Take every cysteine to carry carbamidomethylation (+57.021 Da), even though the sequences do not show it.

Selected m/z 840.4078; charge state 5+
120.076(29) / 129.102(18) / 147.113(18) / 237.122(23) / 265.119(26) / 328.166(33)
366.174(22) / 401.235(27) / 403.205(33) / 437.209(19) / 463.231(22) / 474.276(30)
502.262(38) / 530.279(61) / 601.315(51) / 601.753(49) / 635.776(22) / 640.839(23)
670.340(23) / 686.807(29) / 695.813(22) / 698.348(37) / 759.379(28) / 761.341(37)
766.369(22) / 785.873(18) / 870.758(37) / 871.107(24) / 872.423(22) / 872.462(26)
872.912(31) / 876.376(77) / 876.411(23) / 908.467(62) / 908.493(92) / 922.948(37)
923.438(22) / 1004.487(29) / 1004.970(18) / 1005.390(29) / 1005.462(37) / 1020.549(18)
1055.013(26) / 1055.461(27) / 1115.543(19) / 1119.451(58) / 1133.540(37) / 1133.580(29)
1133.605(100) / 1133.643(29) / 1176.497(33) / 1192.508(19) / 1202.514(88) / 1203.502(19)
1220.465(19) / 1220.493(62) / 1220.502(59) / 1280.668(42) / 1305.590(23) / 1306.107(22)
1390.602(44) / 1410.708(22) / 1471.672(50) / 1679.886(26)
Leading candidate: RMIEACDENTIGVVPTFGVTYTGNYEFPQPLHDALDK 0.99
Formula: C186H281N47O60S2; Theoretical neutral mass: 4196.9823 Da; Residues whose order the peaks leave open: R1-I3, E8-N9, I11-G12, P15-V19, G23-E26, P28-Q29, P30-L31, H32-D36
Peak annotations: y1-H2O (129.102), y1 (147.113), int(TY) (265.119), b3 (401.235), int(PLHD) (463.231), b4 (530.279), b5 (601.315), b10-H2O 2+ (601.753), y11 2+ (640.839), b12-H2O 2+ (686.807), b12 2+ (695.813), y6 (698.348), b6 (761.341), b14-H2O 2+ (785.873), y23 3+ (870.758), y15 2+ (872.423), b7 (876.376), y8 (908.493), y16 2+ (922.948), y17 2+ (1004.487), y18 2+ (1055.013), b9 (1119.451), y10 (1133.605), a10 (1192.508), b10-H2O (1202.514), b10 (1220.502), y11 (1280.668), b12 (1390.602), b13-H2O (1471.672)

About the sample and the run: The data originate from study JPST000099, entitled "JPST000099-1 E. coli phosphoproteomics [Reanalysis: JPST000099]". Sample: Escherichia coli. Sample conditions: extract: phosphopeptide enrichment. The peptides come from proteins digested with trypsin. Acquired on TripleTOF 5600.